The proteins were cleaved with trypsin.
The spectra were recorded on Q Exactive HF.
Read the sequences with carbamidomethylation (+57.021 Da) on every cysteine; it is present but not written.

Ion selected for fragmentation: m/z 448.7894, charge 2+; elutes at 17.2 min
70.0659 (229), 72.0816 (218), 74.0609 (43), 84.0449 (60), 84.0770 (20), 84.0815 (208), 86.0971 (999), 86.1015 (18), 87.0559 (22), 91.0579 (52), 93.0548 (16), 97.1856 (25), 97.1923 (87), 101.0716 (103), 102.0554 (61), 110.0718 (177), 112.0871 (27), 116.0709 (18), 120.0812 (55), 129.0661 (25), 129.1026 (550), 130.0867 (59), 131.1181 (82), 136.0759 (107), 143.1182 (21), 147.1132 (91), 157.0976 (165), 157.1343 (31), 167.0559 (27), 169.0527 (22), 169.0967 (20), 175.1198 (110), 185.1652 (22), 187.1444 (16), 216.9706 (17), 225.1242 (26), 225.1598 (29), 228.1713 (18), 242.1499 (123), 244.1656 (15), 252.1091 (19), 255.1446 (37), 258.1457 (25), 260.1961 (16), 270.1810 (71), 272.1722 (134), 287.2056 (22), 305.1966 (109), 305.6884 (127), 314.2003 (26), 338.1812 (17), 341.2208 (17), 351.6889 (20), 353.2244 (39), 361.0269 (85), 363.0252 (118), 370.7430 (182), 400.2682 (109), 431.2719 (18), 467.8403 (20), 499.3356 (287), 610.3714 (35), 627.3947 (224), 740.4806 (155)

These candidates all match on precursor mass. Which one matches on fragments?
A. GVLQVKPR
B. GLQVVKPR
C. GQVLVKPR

Best fit: A

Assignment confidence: 0.99
Ion assignments:
  175.12 y1
  272.17 y2
  400.27 y3
  499.34 y4
  627.39 y5
  314.20 y5^2
  740.48 y6
  370.74 y6^2
  157.10 b2
  270.18 b3
  255.14 y2-17
  610.37 y5-17
  305.69 y5-17^2
  129.10 a2
  228.17 VK internal
  242.15 LQ internal
  341.22 VLQ internal
  70.07 immonium P
  72.08 immonium V
  84.04 immonium Q-17
  84.08 immonium K-17
  86.10 immonium L/I
  101.07 immonium Q
  112.09 immonium R-17